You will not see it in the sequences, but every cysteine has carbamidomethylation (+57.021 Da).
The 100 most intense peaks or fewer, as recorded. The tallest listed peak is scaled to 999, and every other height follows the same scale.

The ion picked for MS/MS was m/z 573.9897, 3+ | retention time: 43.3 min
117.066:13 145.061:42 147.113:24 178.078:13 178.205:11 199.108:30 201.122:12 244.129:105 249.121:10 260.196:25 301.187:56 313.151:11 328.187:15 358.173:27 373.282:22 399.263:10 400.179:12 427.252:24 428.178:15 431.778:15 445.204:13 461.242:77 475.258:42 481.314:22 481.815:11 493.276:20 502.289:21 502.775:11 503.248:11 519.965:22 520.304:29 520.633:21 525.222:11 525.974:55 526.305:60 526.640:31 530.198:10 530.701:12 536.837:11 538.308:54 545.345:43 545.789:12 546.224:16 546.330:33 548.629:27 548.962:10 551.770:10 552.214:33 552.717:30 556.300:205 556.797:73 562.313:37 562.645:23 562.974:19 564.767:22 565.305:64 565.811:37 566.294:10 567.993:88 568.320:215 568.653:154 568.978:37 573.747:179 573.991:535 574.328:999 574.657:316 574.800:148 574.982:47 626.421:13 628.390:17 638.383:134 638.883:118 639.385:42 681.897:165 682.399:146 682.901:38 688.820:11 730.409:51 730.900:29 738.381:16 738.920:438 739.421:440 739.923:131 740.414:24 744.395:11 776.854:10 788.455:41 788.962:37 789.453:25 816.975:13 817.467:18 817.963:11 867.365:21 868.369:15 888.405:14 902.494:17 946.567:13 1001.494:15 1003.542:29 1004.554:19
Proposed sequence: SGVNSWQVHVVLLPGK - secure
Modified residues: none; Chemical formula: C79H126N22O21; Calculated mass: 1718.9468 Da; Precursor neutral mass: 1718.947 Da
Fragment ions:
m/z 117.066: a2
m/z 145.061: b2
m/z 147.113: y1
m/z 244.129: b3
m/z 301.187: y3
m/z 358.173: b4
m/z 428.178: b5-NH3
m/z 431.778: y8²⁺
m/z 445.204: b5
m/z 481.314: y9²⁺
m/z 481.815: y9²⁺+i
m/z 525.974: y14³⁺
m/z 526.305: y14³⁺+i
m/z 526.640: y14³⁺+2i
m/z 545.345: y10²⁺
m/z 567.993: p-H2O³⁺
m/z 568.320: p-NH3³⁺
m/z 568.653: p-NH3³⁺+i
m/z 573.991: p³⁺
m/z 574.328: p³⁺+i
m/z 626.421: y6
m/z 638.383: y11²⁺
m/z 638.883: y11²⁺+i
m/z 639.385: y11²⁺+2i
m/z 681.897: y12²⁺
m/z 682.399: y12²⁺+i
m/z 682.901: y12²⁺+2i
m/z 730.409: y13-NH3²⁺
m/z 738.920: y13²⁺
m/z 739.421: y13²⁺+i
m/z 739.923: y13²⁺+2i
m/z 788.455: y14²⁺
m/z 788.962: y14²⁺+i

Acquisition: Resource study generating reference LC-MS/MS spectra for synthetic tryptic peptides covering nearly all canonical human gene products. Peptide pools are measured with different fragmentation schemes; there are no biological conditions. Sample conditions: run type: standard. The method of fragmentation was HCD. Source: synthetic peptides.